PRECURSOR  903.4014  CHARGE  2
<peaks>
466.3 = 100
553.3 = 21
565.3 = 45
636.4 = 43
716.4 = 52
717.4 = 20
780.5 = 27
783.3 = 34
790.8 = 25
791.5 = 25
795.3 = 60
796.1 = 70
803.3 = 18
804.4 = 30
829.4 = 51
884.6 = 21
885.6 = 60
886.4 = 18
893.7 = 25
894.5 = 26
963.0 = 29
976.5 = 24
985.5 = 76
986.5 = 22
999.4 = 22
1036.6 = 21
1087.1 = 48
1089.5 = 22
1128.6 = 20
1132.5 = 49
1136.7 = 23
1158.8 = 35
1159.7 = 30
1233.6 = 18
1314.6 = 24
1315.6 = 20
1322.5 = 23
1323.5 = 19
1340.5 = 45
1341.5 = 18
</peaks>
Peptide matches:
- DLDDNTFSDFAVGAYR (fairly high)
Molecular formula: C79H112N20O29
Calculated mass: 1804.7904 Da
Error: -1.2 ppm
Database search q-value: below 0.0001
Source protein: Uncharacterized protein (A0A8W8M7A8)
Organism: Magallana gigas
Neutral mass: 1804.788 Da
Residues the ladder does not order: D1-N5, S8-D9, G13-R16
Ion assignments: y(4) at 466.3, y(9) at 985.5, y(10) at 1132.5, b(12) at 1340.5, y(5) at 565.3, y(6) at 636.4, y(7) at 783.3, b(7)-NH3 at 804.4, y(14)-H2O 2+ at 780.5, prec-H2O 2+ at 894.5, b(12)-H2O at 1322.5, y(9) iso1 at 986.5, b(7)-H2O at 803.3, b(12) iso1 at 1341.5, y(11) at 1233.6

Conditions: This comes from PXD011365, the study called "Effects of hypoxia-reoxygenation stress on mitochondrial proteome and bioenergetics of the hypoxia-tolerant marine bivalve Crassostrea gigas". The sample is from Magallana gigas. Sample conditions: material: gill mitochondria; extract: phosphoprotein-enriched mitochondrial proteins. Digestion: trypsin. Fragment m/z values are accurate only to about 0.5.